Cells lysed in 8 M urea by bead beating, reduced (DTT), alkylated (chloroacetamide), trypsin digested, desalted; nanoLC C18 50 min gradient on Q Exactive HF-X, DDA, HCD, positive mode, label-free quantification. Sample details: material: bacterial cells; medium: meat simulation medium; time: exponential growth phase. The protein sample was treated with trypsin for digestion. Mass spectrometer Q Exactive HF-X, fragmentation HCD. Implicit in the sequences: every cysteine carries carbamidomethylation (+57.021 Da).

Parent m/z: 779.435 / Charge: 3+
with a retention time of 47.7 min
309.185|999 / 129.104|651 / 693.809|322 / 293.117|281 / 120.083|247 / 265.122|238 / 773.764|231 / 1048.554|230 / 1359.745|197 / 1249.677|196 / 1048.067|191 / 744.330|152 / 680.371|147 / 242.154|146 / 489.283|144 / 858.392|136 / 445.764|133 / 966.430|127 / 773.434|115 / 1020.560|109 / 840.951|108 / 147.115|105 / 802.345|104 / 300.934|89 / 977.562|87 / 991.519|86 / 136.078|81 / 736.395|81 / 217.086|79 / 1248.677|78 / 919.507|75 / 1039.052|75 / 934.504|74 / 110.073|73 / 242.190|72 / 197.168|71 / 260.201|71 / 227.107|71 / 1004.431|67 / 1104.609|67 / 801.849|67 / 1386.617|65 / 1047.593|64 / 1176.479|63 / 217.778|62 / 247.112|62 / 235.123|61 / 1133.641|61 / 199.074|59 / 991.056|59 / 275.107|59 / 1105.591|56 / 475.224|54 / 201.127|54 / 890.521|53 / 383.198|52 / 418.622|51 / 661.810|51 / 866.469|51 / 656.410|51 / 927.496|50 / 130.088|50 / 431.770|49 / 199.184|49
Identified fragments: y(1) at 147.115 | y(2) at 260.201 | y(8) at 919.507 | y(9) at 1020.560 | y(10) at 1133.641 | y(12) at 1359.745 | y(12) 2+ at 680.371 | y(15) 2+ at 840.951 | y(18) 2+ at 991.519 | y(19) 2+ at 1048.067 | y(20) 2+ at 1104.609 | b(2) at 242.190 | b(6) at 656.410 | b(8) at 890.521 | b(8) 2+ at 445.764 | b(9) at 977.562 | b(9) 2+ at 489.283 | b(16) 2+ at 866.469 | b(19) 2+ at 1039.052 | y(1)-H2O at 129.104 | y(1)-NH3 at 130.088 | prec-H2O 3+ at 773.434 | prec-NH3 3+ at 773.764 | immonium H at 110.073
Ranking:
1) KILETAPHSPELTAENLTMIK	high
Modifications: none; Molecular formula: C103H174N26O33S; Bonds covered: 12 of 20; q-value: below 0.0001; Observed mass: 2335.283 Da; Order not fixed by the main ion series: E4-A6, P7-H8, P10-E11, A14-N16, L17-M19